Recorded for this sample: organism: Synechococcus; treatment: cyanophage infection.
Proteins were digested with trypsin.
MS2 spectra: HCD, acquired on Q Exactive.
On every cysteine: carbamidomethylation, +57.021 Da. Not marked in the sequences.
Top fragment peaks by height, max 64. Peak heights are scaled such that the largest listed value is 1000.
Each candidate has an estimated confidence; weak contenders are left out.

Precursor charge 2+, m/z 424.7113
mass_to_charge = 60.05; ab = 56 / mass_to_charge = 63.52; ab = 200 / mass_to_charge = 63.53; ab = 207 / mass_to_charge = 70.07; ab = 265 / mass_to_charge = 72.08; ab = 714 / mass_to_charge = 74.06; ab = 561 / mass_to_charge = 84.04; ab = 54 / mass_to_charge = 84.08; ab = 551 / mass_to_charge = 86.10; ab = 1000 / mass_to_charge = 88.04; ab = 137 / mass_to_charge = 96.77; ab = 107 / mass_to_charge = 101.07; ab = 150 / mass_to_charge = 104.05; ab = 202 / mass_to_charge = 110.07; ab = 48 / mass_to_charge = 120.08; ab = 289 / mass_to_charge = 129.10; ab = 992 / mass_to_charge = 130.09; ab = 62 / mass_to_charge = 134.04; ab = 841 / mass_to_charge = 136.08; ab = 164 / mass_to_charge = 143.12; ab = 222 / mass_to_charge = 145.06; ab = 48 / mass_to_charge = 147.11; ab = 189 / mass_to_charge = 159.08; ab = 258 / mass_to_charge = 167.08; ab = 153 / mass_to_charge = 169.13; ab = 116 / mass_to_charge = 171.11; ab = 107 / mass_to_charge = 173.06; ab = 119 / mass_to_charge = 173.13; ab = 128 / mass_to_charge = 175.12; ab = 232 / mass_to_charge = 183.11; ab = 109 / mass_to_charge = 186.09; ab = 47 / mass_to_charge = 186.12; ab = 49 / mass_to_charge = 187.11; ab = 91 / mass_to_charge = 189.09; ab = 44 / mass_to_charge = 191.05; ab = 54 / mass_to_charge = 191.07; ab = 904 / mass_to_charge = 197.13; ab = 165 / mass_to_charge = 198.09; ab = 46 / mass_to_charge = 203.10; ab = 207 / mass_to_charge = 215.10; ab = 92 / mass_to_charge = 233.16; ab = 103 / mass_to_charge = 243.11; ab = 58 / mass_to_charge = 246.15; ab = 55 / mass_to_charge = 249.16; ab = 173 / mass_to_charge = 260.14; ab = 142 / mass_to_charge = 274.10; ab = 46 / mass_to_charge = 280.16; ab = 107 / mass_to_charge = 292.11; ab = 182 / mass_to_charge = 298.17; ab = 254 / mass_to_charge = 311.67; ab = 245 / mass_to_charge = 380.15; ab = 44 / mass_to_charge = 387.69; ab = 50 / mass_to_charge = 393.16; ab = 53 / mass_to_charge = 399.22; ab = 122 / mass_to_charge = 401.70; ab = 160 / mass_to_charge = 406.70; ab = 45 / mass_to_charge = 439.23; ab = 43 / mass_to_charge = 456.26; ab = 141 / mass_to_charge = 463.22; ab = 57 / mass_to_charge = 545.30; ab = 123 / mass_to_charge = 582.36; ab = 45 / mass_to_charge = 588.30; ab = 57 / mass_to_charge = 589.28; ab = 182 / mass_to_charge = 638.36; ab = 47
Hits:
#1 KMPVTTGD - almost certain
Modified residues: none
Chemical formula: C35H61N9O13S
Error: -3.4 ppm
Explained intensity: 45%
Bonds covered: 5 of 7
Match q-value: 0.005
Precursor neutral mass: 847.408 Da
Peptide ends: one end was not made by the enzyme
Stretches of unproven order: K1-M2, P3-V4
Peak identities:
mass_to_charge = 60.05; ab = 56; ann = ? / mass_to_charge = 63.52; ab = 200; ann = ? / mass_to_charge = 63.53; ab = 207; ann = ? / mass_to_charge = 70.07; ab = 265; ann = immonium P / mass_to_charge = 72.08; ab = 714; ann = immonium V / mass_to_charge = 74.06; ab = 561; ann = immonium T / mass_to_charge = 84.04; ab = 54; ann = ? / mass_to_charge = 84.08; ab = 551; ann = immonium K-NH3 / mass_to_charge = 86.10; ab = 1000; ann = ? / mass_to_charge = 88.04; ab = 137; ann = immonium D / mass_to_charge = 96.77; ab = 107; ann = ? / mass_to_charge = 101.07; ab = 150; ann = ? / mass_to_charge = 104.05; ab = 202; ann = immonium M / mass_to_charge = 110.07; ab = 48; ann = ? / mass_to_charge = 120.08; ab = 289; ann = ? / mass_to_charge = 129.10; ab = 992; ann = ? / mass_to_charge = 130.09; ab = 62; ann = ? / mass_to_charge = 134.04; ab = 841; ann = y1 / mass_to_charge = 136.08; ab = 164; ann = ? / mass_to_charge = 143.12; ab = 222; ann = ? / mass_to_charge = 145.06; ab = 48; ann = ? / mass_to_charge = 147.11; ab = 189; ann = ? / mass_to_charge = 159.08; ab = 258; ann = ? / mass_to_charge = 167.08; ab = 153; ann = ? / mass_to_charge = 169.13; ab = 116; ann = ? / mass_to_charge = 171.11; ab = 107; ann = ? / mass_to_charge = 173.06; ab = 119; ann = y2-H2O / mass_to_charge = 173.13; ab = 128; ann = ? / mass_to_charge = 175.12; ab = 232; ann = ? / mass_to_charge = 183.11; ab = 109; ann = ? / mass_to_charge = 186.09; ab = 47; ann = ? / mass_to_charge = 186.12; ab = 49; ann = ? / mass_to_charge = 187.11; ab = 91; ann = ? / mass_to_charge = 189.09; ab = 44; ann = ? / mass_to_charge = 191.05; ab = 54; ann = ? / mass_to_charge = 191.07; ab = 904; ann = y2 / mass_to_charge = 197.13; ab = 165; ann = ? / mass_to_charge = 198.09; ab = 46; ann = ? / mass_to_charge = 203.10; ab = 207; ann = ? / mass_to_charge = 215.10; ab = 92; ann = ? / mass_to_charge = 233.16; ab = 103; ann = ? / mass_to_charge = 243.11; ab = 58; ann = b2-NH3 / mass_to_charge = 246.15; ab = 55; ann = ? / mass_to_charge = 249.16; ab = 173; ann = ? / mass_to_charge = 260.14; ab = 142; ann = b2 / mass_to_charge = 274.10; ab = 46; ann = y3-H2O / mass_to_charge = 280.16; ab = 107; ann = internal-PVT-H2O / mass_to_charge = 292.11; ab = 182; ann = y3 / mass_to_charge = 298.17; ab = 254; ann = internal-PVT / mass_to_charge = 311.67; ab = 245; ann = ? / mass_to_charge = 380.15; ab = 44; ann = ? / mass_to_charge = 387.69; ab = 50; ann = ? / mass_to_charge = 393.16; ab = 53; ann = y4 / mass_to_charge = 399.22; ab = 122; ann = internal-PVTT / mass_to_charge = 401.70; ab = 160; ann = ? / mass_to_charge = 406.70; ab = 45; ann = ? / mass_to_charge = 439.23; ab = 43; ann = b4-NH3 / mass_to_charge = 456.26; ab = 141; ann = b4 / mass_to_charge = 463.22; ab = 57; ann = ? / mass_to_charge = 545.30; ab = 123; ann = ? / mass_to_charge = 582.36; ab = 45; ann = ? / mass_to_charge = 588.30; ab = 57; ann = ? / mass_to_charge = 589.28; ab = 182; ann = y6 / mass_to_charge = 638.36; ab = 47; ann = ?